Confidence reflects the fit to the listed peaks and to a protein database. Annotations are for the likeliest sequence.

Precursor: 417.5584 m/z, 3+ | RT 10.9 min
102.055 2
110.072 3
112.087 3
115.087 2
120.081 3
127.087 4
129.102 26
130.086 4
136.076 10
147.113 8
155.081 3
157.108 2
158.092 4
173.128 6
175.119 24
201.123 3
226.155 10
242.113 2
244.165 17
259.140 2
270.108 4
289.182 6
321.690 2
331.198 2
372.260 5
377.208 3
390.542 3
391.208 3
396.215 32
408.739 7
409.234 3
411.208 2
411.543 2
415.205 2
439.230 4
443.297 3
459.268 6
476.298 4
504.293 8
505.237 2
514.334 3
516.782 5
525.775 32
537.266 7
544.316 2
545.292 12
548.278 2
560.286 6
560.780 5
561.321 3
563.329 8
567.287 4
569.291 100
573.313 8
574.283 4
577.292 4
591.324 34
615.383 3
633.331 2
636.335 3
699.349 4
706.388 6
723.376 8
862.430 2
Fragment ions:
mz,ion
175.119,y1 +R
439.230,y3 +YT
567.287,y4 +Q
723.376,y6 +GV
525.775,y9++ +GNR
569.291,y10++ +S
201.123,b2 +LS
157.108,y1-H2O
158.092,y1-NH3
259.140,y2-NH3
560.286,y10-H2O++
560.780,y10-NH3++
173.128,a2
415.205,internal SGNR
112.087,R-NH3 immonium
136.076,Y immonium
Best match: LSGNRGVQYTR
Probability correct: 0.99
Also possible: none found
Modified residues: none
Molecular formula: C52H87N19O17
Explained intensity: 43%
Bonds covered: 6 of 10
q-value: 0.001
Taxon: Homo sapiens
Observed mass: 1249.653 Da
Order not shown by the fragments: G3-R5, G6-V7, Y9-T10

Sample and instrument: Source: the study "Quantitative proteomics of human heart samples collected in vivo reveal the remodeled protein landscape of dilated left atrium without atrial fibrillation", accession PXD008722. Organism(s): Homo sapiens. Sample details: material: right atrium biopsy; clinical group: mitral valve regurgitation; fraction: 7. Enzyme: trypsin. Instrument = Q Exactive; fragmentation = HCD.